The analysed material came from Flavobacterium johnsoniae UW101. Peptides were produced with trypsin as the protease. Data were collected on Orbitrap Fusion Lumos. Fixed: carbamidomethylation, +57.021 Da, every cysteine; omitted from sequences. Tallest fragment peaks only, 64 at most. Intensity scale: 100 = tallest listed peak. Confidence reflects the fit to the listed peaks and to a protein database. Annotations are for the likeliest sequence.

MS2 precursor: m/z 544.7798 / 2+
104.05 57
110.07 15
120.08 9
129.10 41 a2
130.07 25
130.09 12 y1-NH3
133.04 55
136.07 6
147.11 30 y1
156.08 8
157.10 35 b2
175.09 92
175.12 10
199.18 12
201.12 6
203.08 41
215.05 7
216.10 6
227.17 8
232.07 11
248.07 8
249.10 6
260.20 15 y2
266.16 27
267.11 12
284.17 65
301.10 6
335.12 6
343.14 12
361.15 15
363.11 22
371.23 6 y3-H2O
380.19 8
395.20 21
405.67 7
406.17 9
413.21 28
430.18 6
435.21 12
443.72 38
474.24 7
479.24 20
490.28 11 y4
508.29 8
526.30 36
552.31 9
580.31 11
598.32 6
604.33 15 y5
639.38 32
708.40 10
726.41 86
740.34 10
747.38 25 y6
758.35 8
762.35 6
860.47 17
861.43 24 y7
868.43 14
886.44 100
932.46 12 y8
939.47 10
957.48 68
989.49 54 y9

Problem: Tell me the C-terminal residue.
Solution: K, that is, lysine.

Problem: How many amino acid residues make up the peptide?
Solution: 10 amino acid residues.

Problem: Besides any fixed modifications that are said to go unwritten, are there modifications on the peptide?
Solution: Yes. The peptide carries the following: methylation on E5.

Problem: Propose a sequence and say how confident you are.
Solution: VGANE(+14.02)NTEIK [very likely, 90%]

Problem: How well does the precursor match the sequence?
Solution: The m/z calculates to 544.7828, so the error is -5.4 ppm.